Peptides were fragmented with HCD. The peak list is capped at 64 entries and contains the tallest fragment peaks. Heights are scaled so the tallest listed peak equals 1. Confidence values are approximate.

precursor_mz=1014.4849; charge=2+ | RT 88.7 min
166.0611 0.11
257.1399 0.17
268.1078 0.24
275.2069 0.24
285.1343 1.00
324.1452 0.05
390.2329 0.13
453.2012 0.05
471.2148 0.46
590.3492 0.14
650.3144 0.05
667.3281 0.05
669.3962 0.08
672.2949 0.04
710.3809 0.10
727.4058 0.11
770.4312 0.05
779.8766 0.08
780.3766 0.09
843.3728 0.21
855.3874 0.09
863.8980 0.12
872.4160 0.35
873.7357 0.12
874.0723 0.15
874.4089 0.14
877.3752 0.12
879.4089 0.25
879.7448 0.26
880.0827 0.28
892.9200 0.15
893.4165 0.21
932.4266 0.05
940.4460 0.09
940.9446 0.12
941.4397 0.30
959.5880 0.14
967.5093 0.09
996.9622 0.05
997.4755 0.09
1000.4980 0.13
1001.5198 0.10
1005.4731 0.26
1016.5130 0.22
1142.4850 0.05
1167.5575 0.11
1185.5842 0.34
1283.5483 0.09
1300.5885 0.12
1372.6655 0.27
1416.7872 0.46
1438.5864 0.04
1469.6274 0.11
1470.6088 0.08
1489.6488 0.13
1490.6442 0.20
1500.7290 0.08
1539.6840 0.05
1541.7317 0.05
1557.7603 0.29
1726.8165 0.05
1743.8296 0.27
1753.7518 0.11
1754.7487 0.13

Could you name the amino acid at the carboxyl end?
K (lysine).

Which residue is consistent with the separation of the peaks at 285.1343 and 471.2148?
The gap is 186.0805, which matches tryptophan (W), residue mass 186.0793.

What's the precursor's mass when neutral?
2026.955 Da, obtained as 2 × (m/z − 1.00728).

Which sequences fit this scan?
FHWGSLDGQGSEHTVDKK
Confidence: confident, 99%

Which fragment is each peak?
285.1343,b(2)
471.2148,b(3)
872.4160,y(16)++
1185.5842,y(11)
941.4397,b(17)++
1557.7603,y(15)
1743.8296,y(16)
1005.4731,p-H2O++
275.2069,y(2)
843.3728,b(7)
257.1399,a(2)
590.3492,y(5)
390.2329,y(3)
1754.7487,b(16) isotope
1000.4980,y(9)
877.3752,b(16)++
863.8980,y(16)-NH3++
1300.5885,y(12)
940.9446,y(17)++
1753.7518,b(16)
1167.5575,y(11)-H2O
727.4058,y(6)
710.3809,y(6)-NH3
1283.5483,b(12)-H2O
1500.7290,y(14)
324.1452,internal HW
932.4266,b(17)-H2O++
453.2012,b(3)-H2O
1726.8165,y(16)-NH3
1539.6840,b(14)
1438.5864,b(13)

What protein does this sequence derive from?
Carbonic anhydrase 2 (CA2, P00918), residues 95 to 112.

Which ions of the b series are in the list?
b2, b3, b7, b13, b14, b16 and b17.

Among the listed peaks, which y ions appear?
y2, y3, y5, y6, y9, y11, y12, y14, y15, y16 and y17.